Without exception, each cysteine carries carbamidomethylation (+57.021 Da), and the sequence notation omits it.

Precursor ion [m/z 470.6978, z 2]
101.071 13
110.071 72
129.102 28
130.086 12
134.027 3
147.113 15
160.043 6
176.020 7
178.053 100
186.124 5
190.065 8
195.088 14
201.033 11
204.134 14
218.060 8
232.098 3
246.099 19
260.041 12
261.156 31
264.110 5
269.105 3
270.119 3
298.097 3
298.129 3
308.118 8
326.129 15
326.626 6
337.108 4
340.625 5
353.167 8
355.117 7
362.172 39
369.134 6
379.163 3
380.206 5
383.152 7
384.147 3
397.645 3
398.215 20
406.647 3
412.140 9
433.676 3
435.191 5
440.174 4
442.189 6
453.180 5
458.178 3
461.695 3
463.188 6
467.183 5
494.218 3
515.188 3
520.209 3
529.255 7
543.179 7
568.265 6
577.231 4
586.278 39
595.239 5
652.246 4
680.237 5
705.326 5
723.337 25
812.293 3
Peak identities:
y1-H2O: 129.102
y1-NH3: 130.086
y1: 147.113
y2-H2O: 186.124
y2: 204.134
y5-NH3++: 246.099
y3: 261.156
y6++: 298.129
prec-H2O++: 461.695
b5: 520.209
a6: 652.246
b6: 680.237
Rank 1: DMVSSCGGK (0.98)
Calculated monoisotopic mass: 939.3790 Da | Backbone bonds with an ion: 5 of 8 | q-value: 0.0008 | Order taken from the database: D1-V3

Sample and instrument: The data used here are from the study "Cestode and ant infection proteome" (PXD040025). Sample from Temnothorax nylanderi. Digestion: trypsin. Spectra were acquired by HCD fragmentation; the instrument was Q Exactive HF.